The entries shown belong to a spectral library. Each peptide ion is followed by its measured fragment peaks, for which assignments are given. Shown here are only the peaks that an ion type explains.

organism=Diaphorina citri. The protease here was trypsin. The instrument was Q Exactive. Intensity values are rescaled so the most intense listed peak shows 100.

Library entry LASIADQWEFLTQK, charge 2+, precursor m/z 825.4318
(120.0807 20) imm. F,
(129.1021 30) y1-H2O,
(130.0860 11) y1-NH3,
(147.1128 23) y1,
(157.1333 58) a2,
(159.0764 11) int. AS,
(159.0919 11) imm. W,
(173.1282 74) int. SI-CO,
(183.1133 5) int. SI-H2O,
(185.1281 92) b2,
(201.1232 41) int. SI,
(212.1034 6) int. TQ-H2O,
(215.1395 5) int. LT,
(230.1140 17) int. TQ,
(244.0930 11) int. DQ,
(254.1494 100) b3-H2O,
(257.1605 15) y2-H2O,
(258.1438 18) y2-NH3,
(272.1600 82) b3,
(275.1719 19) y2,
(300.1552 8) int. IAD,
(315.1300 13) int. ADQ,
(325.1871 15) int. LTQ-H2O,
(343.1979 23) int. LTQ,
(357.2493 15) a4,
(367.2323 19) b4-H2O,
(376.2187 72) y3,
(385.2433 6) b4,
(387.1870 8) int. SIAD,
(428.2168 5) int. IADQ,
(438.2720 5) b5-H2O,
(463.1986 6) int. WEF,
(471.2925 6) y4-H2O,
(489.3018 33) y4,
(553.2968 5) b6-H2O,
(576.2839 5) int. WEFL,
(636.3713 46) y5,
(747.3964 6) y6-H2O,
(765.4179 33) y6,
(934.4630 8) y7-NH3,
(951.4947 30) y7,
(1062.5302 12) y8-NH3,
(1079.5448 16) y8,
(1080.5503 18) y8 isotope,
(1177.5604 8) y9-NH3,
(1194.5789 42) y9,
(1195.5817 51) y9 isotope,
(1248.6007 8) y10-NH3,
(1249.6129 9) y10-NH3 isotope,
(1265.6158 47) y10,
(1503.7341 7) b13
Estimated confidence: 99%

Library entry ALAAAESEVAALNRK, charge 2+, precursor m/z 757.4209
(115.0865 11) int. AA-CO,
(129.1020 21) y1-H2O,
(130.0862 7) y1-NH3,
(143.0812 25) int. AA,
(147.1126 9) y1,
(157.1335 70) a2,
(185.1283 100) b2,
(199.0716 8) int. ES-H2O,
(201.0875 29) int. AE,
(214.1192 20) int. AAA,
(217.0815 19) int. ES,
(256.1655 87) b3,
(272.1234 11) int. AAE,
(288.1193 34) int. AES,
(299.2078 19) a4,
(327.2031 32) b4,
(343.1611 13) int. AAAE,
(370.2444 16) a5,
(398.2408 11) b5,
(400.2328 6) y3-NH3,
(417.2552 11) y3,
(527.2844 8) b6,
(530.3409 21) y4,
(601.3766 24) y5,
(629.8425 11) y12 2+,
(665.3577 8) y13 2+,
(665.8595 12) y13 2+ isotope,
(672.4153 42) y6,
(771.4860 31) y7,
(842.4223 8) b9,
(900.5401 28) y8,
(987.5571 44) y9,
(988.5594 44) y9 isotope,
(1116.6045 34) y10,
(1117.6040 37) y10 isotope,
(1187.6307 30) y11,
(1258.6663 15) y12,
(1329.7069 10) y13
Estimated confidence: 99%